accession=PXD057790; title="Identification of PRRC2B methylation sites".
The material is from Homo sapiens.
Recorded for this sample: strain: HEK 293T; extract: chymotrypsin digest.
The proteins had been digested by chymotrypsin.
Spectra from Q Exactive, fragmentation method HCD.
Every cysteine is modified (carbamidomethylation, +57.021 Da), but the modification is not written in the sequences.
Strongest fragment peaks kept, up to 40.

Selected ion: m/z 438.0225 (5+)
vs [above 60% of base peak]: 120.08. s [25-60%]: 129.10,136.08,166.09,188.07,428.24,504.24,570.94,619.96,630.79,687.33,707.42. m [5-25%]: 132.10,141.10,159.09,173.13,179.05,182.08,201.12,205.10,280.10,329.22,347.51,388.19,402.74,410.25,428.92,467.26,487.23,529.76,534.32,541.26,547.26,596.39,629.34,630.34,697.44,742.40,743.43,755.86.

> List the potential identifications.
KTVFAEHISDECKRRFY 0.99

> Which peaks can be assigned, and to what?
182.08 -> y1, 529.76 -> y7++, 630.79 -> y9++, 687.33 -> y10++, 755.86 -> y11++, 504.24 -> y11+++, 547.26 -> y12+++, 570.94 -> y13+++, 619.96 -> y14+++, 329.22 -> b3, 173.13 -> int TV-CO, 201.12 -> int TV, 120.08 -> Imm-F, 136.08 -> Imm-Y